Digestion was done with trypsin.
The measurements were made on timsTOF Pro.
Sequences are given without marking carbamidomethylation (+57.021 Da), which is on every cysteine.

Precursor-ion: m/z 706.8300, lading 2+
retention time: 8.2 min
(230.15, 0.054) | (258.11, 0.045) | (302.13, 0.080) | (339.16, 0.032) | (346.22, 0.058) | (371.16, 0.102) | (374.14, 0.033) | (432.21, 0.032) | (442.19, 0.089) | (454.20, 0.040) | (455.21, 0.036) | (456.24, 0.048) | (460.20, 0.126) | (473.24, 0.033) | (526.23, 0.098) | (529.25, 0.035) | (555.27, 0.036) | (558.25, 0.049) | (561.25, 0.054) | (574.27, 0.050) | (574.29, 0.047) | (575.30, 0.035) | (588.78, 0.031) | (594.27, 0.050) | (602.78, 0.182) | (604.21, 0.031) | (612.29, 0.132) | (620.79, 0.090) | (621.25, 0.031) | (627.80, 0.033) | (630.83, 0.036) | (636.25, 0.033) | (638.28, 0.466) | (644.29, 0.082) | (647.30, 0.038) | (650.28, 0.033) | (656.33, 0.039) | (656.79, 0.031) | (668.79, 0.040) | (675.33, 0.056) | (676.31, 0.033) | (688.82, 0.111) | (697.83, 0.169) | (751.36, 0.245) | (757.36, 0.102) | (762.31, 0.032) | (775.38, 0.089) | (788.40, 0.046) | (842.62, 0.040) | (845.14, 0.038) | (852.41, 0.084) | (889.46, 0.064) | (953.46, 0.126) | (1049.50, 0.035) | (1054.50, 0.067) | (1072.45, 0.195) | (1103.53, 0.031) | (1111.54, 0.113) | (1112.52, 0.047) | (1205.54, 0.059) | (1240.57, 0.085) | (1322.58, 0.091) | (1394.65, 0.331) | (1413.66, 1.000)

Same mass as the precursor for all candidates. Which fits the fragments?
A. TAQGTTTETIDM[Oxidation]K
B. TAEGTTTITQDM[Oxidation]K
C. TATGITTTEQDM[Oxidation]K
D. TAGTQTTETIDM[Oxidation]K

B (TAEGTTTITQDM[Oxidation]K). Count the b and y ions that match: 3 for A, 12 for B, 2 for C and 2 for D.

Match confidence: confident, 99%
Marked peaks: 638.28 = y5+, 751.36 = y6+, 697.83 = prec-H2O++, 612.29 = y11-NH3++, 460.20 = b5+, 953.46 = y8+, 1111.54 = y10+, 757.36 = b8-H2O+, 620.79 = y11++, 442.19 = b5-H2O+, 775.38 = b8+, 1240.57 = y11+, 852.41 = y7+, 644.29 = b7-H2O+, 302.13 = b3+, 1054.50 = y9+, 889.46 = y8-CH4SO+, 561.25 = b6+, 230.15 = y2-CH4SO+, 647.30 = y12-H2O++, 432.21 = a5+, 621.25 = y5-NH3+